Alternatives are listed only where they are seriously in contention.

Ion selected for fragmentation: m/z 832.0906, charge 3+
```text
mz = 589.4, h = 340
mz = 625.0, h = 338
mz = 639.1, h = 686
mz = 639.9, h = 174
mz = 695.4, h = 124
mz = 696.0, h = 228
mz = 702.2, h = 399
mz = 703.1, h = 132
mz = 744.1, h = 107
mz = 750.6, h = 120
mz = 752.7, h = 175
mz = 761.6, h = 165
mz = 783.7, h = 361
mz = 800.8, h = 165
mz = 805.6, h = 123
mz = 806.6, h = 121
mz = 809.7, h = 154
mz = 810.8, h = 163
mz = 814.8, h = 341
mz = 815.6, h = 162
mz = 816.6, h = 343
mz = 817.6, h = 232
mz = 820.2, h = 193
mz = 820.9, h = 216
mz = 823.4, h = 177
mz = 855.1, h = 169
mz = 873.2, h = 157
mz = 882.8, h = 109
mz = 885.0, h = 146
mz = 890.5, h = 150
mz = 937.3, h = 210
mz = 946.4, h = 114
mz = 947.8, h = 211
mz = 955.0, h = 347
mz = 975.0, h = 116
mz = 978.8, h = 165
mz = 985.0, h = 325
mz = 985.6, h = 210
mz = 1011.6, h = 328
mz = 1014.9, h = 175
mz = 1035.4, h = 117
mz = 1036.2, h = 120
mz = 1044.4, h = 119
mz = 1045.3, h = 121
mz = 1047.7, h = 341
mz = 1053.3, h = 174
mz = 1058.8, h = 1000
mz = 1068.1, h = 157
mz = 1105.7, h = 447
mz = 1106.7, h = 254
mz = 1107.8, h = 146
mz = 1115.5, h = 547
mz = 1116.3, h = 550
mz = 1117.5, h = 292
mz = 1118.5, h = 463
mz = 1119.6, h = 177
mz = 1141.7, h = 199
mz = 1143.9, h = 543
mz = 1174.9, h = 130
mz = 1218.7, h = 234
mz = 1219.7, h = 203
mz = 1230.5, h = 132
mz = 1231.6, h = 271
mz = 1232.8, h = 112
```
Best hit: HQIEGHDVM(ox)NVINQLQTLFNK, probability 0.99
Theoretical neutral mass: 2493.2434 Da
Mass error: +2.6 ppm
Explained intensity: 42%
Backbone bonds with an ion: 12 of 20
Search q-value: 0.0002
Species: Staphylococcus aureus
Precursor neutral mass: 2493.250 Da
Residues the ladder does not order: H1-Q2, E4-H6, D7-N10, T17-F19
Identified fragments: 589.4 b10 2+, 625.0 b16 3+, 639.1 b11 2+, 695.4 b12 2+, 702.2 b6, 703.1 b6 isotope, 750.6 y6, 752.7 b13 2+, 783.7 b20 3+, 816.6 b14 2+, 873.2 b15 2+, 937.3 b16 2+, 1058.8 y18 2+, 1105.7 y9, 1106.7 y9 isotope, 1115.5 y19 2+, 1117.5 b19 2+, 1174.9 b20 2+, 1218.7 y10, 1219.7 y10 isotope

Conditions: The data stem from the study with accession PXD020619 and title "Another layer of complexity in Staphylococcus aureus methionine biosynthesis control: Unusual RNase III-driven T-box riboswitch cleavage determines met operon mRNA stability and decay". Sample: Staphylococcus aureus subsp. aureus str. Newman. Conditions of this sample: strain: Newman; material: cells; medium: chemically defined medium without methionine; treatment: methionine addition after methionine deprivation; dose: 10 mM methionine; time: 60 min after methionine addition; method: Orbitrap Elite, label-free. The sample was digested using trypsin. Method used for fragmentation: CID. Low-resolution MS/MS; allow 0.5 m/z on fragment masses.